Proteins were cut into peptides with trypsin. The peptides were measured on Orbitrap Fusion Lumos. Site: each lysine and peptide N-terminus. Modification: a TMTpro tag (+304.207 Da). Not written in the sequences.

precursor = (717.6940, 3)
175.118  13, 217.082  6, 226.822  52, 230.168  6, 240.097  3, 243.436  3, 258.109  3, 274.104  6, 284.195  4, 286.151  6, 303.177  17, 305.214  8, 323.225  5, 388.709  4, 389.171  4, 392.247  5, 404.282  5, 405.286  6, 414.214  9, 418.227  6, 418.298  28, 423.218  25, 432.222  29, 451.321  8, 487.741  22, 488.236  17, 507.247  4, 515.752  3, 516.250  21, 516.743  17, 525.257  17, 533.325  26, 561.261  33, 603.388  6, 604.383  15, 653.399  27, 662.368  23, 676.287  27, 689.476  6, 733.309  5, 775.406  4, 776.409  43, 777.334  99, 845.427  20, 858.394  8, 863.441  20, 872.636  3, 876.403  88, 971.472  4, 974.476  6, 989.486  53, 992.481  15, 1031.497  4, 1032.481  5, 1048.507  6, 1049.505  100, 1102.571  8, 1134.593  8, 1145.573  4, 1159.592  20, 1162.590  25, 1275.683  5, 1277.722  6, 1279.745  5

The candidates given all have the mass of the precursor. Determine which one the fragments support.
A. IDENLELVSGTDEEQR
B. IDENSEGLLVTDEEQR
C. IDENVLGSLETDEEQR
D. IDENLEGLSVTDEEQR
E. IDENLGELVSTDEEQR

B

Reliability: very strong, 99%
Ions assigned: y1 at 175.118, int. SE at 217.082, int. EQ-H2O at 240.097, int. EQ at 258.109, int. SEG at 274.104, int. GLL at 284.195, y2-NH3 at 286.151, y2 at 303.177, whole tag at 305.214, y6^2 at 389.171, b1 at 418.298, y3 at 432.222, b2 at 533.325, y4 at 561.261, b3 at 662.368, y5 at 676.287, b4 at 776.409, y6 at 777.334, b5-H2O at 845.427, y7-H2O at 858.394, b5 at 863.441, y7 at 876.403, y8-H2O at 971.472, b6-H2O at 974.476, y8 at 989.486, b6 at 992.481, b7-H2O at 1031.497, b7-NH3 at 1032.481, b7 at 1049.505, y9 at 1102.571, a8 at 1134.593, y10 at 1159.592, b8 at 1162.590, b9 at 1275.683